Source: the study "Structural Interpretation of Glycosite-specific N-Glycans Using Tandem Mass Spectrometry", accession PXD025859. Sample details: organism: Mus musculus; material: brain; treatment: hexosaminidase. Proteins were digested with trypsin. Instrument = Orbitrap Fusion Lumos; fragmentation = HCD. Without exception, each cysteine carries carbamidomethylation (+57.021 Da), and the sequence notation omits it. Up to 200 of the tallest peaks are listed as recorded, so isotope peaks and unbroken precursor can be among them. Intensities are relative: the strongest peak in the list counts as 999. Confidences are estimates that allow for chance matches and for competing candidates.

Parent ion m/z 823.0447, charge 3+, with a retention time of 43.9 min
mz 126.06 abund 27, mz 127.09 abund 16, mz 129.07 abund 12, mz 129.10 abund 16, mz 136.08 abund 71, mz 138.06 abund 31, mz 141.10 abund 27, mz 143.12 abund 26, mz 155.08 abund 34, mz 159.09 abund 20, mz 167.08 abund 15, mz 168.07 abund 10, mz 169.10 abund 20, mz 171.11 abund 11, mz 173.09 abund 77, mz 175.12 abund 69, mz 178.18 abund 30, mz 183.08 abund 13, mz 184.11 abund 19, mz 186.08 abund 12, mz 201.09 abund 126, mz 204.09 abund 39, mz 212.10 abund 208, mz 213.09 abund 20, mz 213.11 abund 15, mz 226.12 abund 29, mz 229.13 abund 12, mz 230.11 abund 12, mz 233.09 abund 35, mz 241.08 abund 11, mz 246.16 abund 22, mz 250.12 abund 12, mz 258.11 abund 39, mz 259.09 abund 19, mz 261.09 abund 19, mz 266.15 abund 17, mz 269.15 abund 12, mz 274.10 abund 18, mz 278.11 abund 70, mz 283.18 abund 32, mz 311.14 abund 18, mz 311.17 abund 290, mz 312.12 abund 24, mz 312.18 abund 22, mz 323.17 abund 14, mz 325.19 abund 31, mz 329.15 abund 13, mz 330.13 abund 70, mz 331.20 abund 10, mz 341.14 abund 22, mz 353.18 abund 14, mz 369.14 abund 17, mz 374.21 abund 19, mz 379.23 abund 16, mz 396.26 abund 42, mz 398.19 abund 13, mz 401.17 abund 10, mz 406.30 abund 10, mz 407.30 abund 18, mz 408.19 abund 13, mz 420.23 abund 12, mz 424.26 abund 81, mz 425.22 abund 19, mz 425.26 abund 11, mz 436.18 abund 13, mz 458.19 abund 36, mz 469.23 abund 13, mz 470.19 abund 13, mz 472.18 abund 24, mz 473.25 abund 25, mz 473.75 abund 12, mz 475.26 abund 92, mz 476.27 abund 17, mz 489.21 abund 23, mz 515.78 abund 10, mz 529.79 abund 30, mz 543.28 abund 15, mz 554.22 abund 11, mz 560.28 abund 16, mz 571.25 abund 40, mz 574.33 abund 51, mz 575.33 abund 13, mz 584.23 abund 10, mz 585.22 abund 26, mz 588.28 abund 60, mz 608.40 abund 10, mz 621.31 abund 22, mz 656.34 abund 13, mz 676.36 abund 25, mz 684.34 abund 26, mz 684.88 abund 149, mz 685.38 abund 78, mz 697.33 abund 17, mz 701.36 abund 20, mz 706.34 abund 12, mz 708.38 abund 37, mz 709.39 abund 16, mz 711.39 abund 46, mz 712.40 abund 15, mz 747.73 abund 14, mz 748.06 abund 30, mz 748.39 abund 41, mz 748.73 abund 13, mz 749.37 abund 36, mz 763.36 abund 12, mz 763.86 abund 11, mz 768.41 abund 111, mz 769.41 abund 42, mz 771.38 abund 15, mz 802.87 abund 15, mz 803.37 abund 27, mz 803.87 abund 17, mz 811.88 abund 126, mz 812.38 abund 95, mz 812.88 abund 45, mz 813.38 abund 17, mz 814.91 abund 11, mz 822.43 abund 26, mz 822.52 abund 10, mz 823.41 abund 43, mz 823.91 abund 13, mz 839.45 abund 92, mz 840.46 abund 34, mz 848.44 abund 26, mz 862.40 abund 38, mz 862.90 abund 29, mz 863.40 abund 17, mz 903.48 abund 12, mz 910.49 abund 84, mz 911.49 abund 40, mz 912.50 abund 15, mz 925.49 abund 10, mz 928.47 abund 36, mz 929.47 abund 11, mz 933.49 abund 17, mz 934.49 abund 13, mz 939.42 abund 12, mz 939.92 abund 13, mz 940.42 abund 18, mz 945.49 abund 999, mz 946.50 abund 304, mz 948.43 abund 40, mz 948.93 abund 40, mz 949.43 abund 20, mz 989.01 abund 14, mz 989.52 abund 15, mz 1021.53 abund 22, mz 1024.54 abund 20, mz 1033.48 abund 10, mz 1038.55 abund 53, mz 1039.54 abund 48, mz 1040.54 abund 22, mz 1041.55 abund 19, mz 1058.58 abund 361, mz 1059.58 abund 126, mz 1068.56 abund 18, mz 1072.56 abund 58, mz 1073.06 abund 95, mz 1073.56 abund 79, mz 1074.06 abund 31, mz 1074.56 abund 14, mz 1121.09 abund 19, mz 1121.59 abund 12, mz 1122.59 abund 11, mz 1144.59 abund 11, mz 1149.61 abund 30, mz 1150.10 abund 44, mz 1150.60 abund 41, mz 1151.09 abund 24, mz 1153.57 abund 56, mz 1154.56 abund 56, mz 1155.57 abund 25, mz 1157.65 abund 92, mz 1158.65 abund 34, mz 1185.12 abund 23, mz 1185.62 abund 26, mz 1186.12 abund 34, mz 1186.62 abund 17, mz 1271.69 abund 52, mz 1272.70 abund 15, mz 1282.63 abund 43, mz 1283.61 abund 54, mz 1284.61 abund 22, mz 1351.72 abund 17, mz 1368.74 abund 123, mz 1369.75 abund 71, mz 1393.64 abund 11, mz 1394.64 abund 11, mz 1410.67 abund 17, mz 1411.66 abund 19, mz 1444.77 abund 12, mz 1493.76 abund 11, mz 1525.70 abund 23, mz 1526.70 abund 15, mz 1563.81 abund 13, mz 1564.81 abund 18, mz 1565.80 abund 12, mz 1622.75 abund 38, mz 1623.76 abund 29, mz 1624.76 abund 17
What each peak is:
m/z 175.12: y(1)+ +R
m/z 246.16: y(2)+ +A
m/z 374.21: y(3)+ +Q
m/z 475.26: y(4)+ +T
m/z 574.33: y(5)+ +V
m/z 711.39: y(6)+ +H
m/z 768.41: y(7)+ +G
m/z 839.45: y(8)+ +A
m/z 420.23: y(8)++
m/z 910.49: y(9)+ +A
m/z 1038.55: y(10)+ +Q
m/z 1153.57: y(11)+ +D
m/z 1410.67: y(13)+ +QE
m/z 1525.70: y(14)+ +N[+0.9840]
m/z 763.36: y(14)++
m/z 1622.75: y(15)+ +P
m/z 811.88: y(15)++
m/z 862.40: y(16)++ +T
m/z 948.43: y(18)++ +GD
m/z 1033.48: y(20)++ +GI
m/z 201.09: b(2)+ +AE
m/z 330.13: b(3)+ +E
m/z 401.17: b(4)+ +A
m/z 458.19: b(5)+ +G
m/z 229.13: y(2)-NH3+
m/z 1021.53: y(10)-NH3+
m/z 1393.64: y(13)-NH3+
m/z 697.33: y(13)-NH3++
m/z 802.87: y(15)-H2O++
m/z 803.37: y(15)-NH3++
m/z 939.42: y(18)-H2O++
m/z 183.08: b(2)-H2O+
m/z 312.12: b(3)-H2O+
m/z 173.09: a(2)+
m/z 258.11: internal EAG
m/z 274.10: internal GDT
m/z 341.14: internal PN[+0.9840]Q
m/z 470.19: internal PN[+0.9840]QE
m/z 585.22: internal PN[+0.9840]QED
m/z 476.27: y(4)+ iso1
m/z 575.33: y(5)+ iso1
m/z 712.40: y(6)+ iso1
m/z 763.86: y(14)++ iso1
m/z 769.41: y(7)+ iso1
m/z 803.87: y(15)-NH3++ iso1
m/z 812.38: y(15)++ iso1
m/z 812.88: y(15)++ iso2
m/z 813.38: y(15)++ iso3
m/z 840.46: y(8)+ iso1
m/z 862.90: y(16)++ iso1
m/z 863.40: y(16)++ iso2
m/z 911.49: y(9)+ iso1
m/z 912.50: y(9)+ iso2
m/z 939.92: y(18)-H2O++ iso1
m/z 940.42: y(18)-H2O++ iso2
m/z 948.93: y(18)++ iso1
m/z 949.43: y(18)++ iso2
m/z 1394.64: y(13)-NH3+ iso1
m/z 1526.70: y(14)+ iso1
m/z 1623.76: y(15)+ iso1
m/z 1624.76: y(15)+ iso2
Interpretation: AEEAGIGDTPN[+0.9840]QEDQAAGHVTQAR selected as M+1, likely, 70%; AEEAGIGDTPNQ[+0.9840]EDQAAGHVTQAR selected as M+1, unlikely, 20%